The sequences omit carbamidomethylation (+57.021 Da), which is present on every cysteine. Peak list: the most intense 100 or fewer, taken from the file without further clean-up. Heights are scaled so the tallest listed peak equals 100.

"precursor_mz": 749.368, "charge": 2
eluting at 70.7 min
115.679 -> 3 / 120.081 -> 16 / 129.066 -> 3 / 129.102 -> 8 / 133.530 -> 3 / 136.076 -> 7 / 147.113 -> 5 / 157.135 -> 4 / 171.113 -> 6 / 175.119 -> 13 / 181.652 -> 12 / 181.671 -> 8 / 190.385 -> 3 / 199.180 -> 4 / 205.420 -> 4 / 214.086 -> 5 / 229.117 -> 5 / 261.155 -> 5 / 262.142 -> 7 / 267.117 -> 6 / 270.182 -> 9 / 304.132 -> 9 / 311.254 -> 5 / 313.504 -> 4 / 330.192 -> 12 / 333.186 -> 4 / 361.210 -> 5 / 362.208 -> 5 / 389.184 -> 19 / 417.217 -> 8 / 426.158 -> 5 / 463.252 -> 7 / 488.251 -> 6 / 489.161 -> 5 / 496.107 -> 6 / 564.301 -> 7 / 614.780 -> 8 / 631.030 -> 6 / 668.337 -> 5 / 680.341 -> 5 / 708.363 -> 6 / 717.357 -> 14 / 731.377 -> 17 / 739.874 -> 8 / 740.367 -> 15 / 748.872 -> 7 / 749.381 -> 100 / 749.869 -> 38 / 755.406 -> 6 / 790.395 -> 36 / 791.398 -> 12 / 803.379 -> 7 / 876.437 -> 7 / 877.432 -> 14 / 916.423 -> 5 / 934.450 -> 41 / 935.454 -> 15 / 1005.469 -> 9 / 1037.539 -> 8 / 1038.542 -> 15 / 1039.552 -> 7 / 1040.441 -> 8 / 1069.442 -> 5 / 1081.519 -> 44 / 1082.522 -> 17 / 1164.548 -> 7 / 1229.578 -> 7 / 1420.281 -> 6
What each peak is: 147.113 y1 +K | 261.155 y3 +GG | 362.208 y4 +T | 463.252 y5 +T | 564.301 y6 +T | 790.395 y8 +PE | 877.432 y9 +S | 1081.519 y11 +FG | 614.780 y12++ +M[Oxidation] | 171.113 b2 +IG | 270.182 b3 +V | 417.217 b4 +M[Oxidation] | 129.102 y1-H2O | 1164.548 y12-CH4SO | 916.423 b9-H2O | 740.367 precursor-H2O++ | 304.132 internal GVM[Oxidation] | 389.184 internal FGSP | 120.081 F immonium | 791.398 y8 isotope | 1082.522 y11 isotope
Top candidate: IGVM[Oxidation]FGSPETTTGGK, probability 0.99
Monoisotopic mass: 1496.7181 Da | Intensity explained: 35% | Cleavages seen: 10 of 14 | Species: Mycobacterium tuberculosis | Precursor neutral mass: 1496.721 Da | Order not shown by the fragments: I1-G2, F5-G6, P8-E9

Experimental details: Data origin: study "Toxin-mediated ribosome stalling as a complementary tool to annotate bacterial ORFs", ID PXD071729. In terms of species, the sample is from Mycobacterium tuberculosis H37Rv. The proteins were cleaved with trypsin. Which instrument? Orbitrap Eclipse.